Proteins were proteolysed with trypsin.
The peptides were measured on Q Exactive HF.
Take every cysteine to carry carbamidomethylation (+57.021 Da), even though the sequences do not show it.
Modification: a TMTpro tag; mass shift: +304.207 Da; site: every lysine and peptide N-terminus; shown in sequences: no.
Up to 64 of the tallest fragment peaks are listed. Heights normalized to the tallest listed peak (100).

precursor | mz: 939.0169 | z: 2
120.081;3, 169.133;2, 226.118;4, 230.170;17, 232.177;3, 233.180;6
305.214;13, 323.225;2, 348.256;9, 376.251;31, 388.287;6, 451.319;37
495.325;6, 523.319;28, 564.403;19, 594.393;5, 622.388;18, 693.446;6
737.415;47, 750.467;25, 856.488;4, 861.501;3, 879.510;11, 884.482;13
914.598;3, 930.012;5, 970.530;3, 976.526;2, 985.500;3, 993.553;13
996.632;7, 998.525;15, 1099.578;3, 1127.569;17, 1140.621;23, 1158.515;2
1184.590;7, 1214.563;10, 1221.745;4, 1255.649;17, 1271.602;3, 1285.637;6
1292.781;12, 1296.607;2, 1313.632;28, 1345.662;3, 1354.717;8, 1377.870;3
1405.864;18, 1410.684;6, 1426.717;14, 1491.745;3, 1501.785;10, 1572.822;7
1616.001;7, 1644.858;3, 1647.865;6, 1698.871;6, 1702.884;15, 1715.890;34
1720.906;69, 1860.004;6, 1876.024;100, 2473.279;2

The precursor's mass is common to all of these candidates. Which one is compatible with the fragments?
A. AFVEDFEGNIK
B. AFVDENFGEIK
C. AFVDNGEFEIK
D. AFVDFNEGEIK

Best fit: D

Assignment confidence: 99%
Interpreted peaks:
mz,ion
451.319,y1
564.403,y2
693.446,y3
750.467,y4
879.510,y5
993.553,y6
1140.621,y7
1255.649,y8
1354.717,y9
1501.785,y10
376.251,b1
523.319,b2
622.388,b3
737.415,b4
884.482,b5
998.525,b6
1127.569,b7
1184.590,b8
1313.632,b9
1426.717,b10
861.501,y5-H2O
976.526,y6-NH3
1296.607,b9-NH3
348.256,a1
495.325,a2
594.393,a3
856.488,a5
970.530,a6
1099.578,a7
1285.637,a9
930.012,p-H2O++
120.081,imm(F)
305.214,cleaved tag